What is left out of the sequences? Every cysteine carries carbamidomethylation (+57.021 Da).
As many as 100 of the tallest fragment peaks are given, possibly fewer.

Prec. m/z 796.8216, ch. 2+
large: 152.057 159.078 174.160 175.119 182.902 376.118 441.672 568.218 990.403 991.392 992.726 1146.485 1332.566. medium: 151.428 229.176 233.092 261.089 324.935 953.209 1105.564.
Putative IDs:
* MEDAGVYECFTDR - 90%
PTMs: only the fixed ones; Monoisotopic mass: 1591.6283 Da; Mass error: +0.2 ppm; Explained intensity: 40%; Backbone bonds with an ion: 5 of 12; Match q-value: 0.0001; From protein: Protein madd-4 (madd-4, P90884); Species: Caenorhabditis elegans; Observed mass: 1591.629 Da
Peaks accounted for: y1 175.119, a2 233.092, b2 261.089, b3 376.118, y7 990.403, y9 1146.485, y11 1332.566

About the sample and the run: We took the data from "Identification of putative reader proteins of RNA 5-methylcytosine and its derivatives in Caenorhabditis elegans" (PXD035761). Organism(s): Caenorhabditis elegans. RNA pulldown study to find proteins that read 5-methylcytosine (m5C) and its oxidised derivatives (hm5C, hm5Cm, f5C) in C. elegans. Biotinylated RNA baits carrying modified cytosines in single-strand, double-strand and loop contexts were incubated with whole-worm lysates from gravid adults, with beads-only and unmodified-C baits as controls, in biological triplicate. Recorded for this sample: material: whole worm lysate, RNA bait pulldown; time: gravid adult; medium: NGM plates with E. coli HB101. The proteins underwent trypsin digestion. Acquired on Q Exactive. Charge deconvolution was applied to those fragments whose charge was readable.